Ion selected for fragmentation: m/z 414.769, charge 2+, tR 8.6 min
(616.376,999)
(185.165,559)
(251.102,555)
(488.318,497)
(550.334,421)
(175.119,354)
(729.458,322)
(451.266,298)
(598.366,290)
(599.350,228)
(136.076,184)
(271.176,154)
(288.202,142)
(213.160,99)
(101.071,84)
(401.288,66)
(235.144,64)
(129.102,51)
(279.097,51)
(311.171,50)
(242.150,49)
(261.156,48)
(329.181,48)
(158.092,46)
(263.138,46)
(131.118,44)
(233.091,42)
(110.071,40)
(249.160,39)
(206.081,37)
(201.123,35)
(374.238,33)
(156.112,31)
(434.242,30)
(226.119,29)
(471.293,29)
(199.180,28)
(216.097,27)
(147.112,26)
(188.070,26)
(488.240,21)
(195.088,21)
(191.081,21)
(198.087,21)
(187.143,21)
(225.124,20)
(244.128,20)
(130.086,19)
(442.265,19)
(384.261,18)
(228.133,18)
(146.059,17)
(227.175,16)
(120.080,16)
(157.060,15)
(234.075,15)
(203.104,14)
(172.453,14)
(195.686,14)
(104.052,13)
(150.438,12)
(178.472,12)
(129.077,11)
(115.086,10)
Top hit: VLQSLLR
Match confidence: outside chance, 35%
Runners-up: VIQSILR - outside chance, 30%; VLQSLIR - outside chance, 30%
The sequence fits with Ile and with Leu.
Neutral mass: 827.523 Da
Fragment matches for the first candidate: 101.071 (imm Q), 158.092 (y1-NH3), 175.119 (y1), 185.165 (a2), 198.087 (int QS-H2O), 199.180 (int LL-CO), 201.123 (int SL), 213.160 (b2), 216.097 (int QS), 227.175 (int LL), 242.150 (int LQ), 271.176 (y2-NH3), 288.202 (y2), 311.171 (int LQS-H2O), 329.181 (int LQS), 384.261 (y3-NH3), 401.288 (y3), 442.265 (int LQSL), 471.293 (y4-NH3), 488.318 (y4), 598.366 (y5-H2O), 599.350 (y5-NH3), 616.376 (y5), 729.458 (y6)

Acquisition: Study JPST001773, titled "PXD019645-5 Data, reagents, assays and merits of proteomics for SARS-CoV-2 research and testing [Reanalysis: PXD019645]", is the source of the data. Proteins were digested with trypsin. The instrument in this experiment was Orbitrap Fusion Lumos.